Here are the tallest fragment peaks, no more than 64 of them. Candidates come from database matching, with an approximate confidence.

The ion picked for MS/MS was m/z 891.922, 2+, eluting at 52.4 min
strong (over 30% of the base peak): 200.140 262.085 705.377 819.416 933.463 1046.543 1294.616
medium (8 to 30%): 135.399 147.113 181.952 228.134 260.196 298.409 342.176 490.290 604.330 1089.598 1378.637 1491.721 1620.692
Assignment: NINM(ox)TM(ox)INNTNTELK, almost certain, 99%
Modifications: oxidation on M4 and oxidation on M6; Calculated mass: 1781.8288 Da; Bond coverage: 11 of 14; Protein's organism: Bacillus atrophaeus; Observed mass: 1781.829 Da; Residues whose order the peaks leave open: N1-I2, T5-M6, T12-E13
Assignments: y1 147.113 | a2 200.140 | b2 228.134 | y2 260.196 | internal-NM(ox) 262.085 | b3 342.176 | y4 490.290 | y5 604.330 | y6 705.377 | y7 819.416 | y8 933.463 | y9 1046.543 | y11 1294.616

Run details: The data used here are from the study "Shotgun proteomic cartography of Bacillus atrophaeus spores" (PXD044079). The sample comes from Bacillus atrophaeus ATCC 9372. Experimental condition: strain: ATCC 9372; material: spores; extract: SDS-PAGE single band, trypsin digest. enzyme=trypsin. The mass spectrometer used for acquisition was Q Exactive HF.